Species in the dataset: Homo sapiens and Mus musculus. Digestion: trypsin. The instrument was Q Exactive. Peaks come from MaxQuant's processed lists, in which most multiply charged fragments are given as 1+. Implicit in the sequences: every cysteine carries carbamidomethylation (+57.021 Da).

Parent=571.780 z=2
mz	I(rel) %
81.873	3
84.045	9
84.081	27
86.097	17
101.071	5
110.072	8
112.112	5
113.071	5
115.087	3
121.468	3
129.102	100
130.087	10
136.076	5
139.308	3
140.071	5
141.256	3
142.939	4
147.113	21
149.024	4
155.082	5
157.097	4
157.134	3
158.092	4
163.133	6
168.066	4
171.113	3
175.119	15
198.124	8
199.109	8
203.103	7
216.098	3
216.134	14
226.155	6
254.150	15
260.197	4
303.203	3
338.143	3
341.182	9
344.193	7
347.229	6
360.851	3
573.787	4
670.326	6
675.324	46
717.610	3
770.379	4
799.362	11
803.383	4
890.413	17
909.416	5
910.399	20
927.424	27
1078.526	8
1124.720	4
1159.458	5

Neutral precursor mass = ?
The calculation (m/z − 1.00728) × 2 returns 1141.545 Da.

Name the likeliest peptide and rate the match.
- SKQECYSLK, secure

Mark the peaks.
E-H2O immonium at 84.05, K-NH3 immonium at 84.08, L/I immonium at 86.10, Q immonium at 101.07, y1-H2O at 129.10, y1-NH3 at 130.09, Y immonium at 136.08, y1 at 147.11, b2-H2O at 198.12, b2-NH3 at 199.11, b2 at 216.13, y2 at 260.20, b3 at 344.19, y3 at 347.23, y5 at 670.33, y6 at 799.36, y7-H2O at 909.42, y7-NH3 at 910.40, y7 at 927.42

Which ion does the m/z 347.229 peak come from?
The m/z 347.229 peak is y3, meaning the last 3 residues (SLK), charge 1+.

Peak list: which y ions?
y1, y2, y3, y5, y6 and y7.